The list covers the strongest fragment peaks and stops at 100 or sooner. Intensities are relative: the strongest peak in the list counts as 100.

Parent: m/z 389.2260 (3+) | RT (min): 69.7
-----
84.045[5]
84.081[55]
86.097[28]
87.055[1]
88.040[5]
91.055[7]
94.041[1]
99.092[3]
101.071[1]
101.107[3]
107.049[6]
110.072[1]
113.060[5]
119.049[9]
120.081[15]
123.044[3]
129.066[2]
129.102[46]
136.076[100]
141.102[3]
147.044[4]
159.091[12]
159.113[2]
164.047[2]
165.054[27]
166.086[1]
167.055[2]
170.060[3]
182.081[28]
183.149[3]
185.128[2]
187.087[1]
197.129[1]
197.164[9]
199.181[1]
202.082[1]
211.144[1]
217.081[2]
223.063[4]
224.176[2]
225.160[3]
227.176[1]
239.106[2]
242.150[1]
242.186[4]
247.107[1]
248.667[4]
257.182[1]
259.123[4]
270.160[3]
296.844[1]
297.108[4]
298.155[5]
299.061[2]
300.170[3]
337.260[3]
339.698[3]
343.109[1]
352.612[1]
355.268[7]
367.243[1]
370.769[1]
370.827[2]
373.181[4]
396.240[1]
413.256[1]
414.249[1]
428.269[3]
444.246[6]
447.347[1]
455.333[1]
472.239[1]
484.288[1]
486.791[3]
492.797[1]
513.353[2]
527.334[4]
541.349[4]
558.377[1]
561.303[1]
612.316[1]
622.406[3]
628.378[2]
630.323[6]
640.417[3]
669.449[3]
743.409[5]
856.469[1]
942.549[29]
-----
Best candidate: KLIWKVTDY
Confidence: secure, 99%
Modifications: none; Monoisotopic mass: 1164.6543 Da; Share of listed intensity explained: 50%; Cleavages seen: 6 of 8; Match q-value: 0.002; Protein: TNF receptor-associated factor 5 (TRAF5, O00463); Residues: 405-413; Neutral mass: 1164.656 Da; Residues the ladder does not order: K1-L2, V6-T7
Labelled peaks: imm Y = 136.076, imm K-NH3 = 84.081, imm L/I = 86.097, y1 = 182.081, imm W = 159.091, b3 = 355.268, int(KVTD) = 444.246, imm D = 88.040, b2 = 242.186, b4 = 541.349, y2 = 297.108, int(IWKV) = 527.334, b2-NH3 = 225.160, int(IWK) = 428.269, b3-H2O = 337.260, a1 = 101.107, b5 = 669.449, b2-H2O = 224.176, a4 = 513.353, int(WKV) = 414.249, b8²⁺ = 492.797, int(LIW) = 413.256, b8-NH3²⁺ = 484.288

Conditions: Origin (species): Homo sapiens. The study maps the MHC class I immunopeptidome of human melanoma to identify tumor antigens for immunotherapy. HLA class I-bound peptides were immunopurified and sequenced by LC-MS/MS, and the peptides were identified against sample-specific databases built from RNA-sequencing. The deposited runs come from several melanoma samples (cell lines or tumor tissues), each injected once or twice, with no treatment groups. Recorded for this sample: extract: MHC class I immunoprecipitated peptides. The peptides went into the measurement without being digested by a protease. Recorded on orbitrap.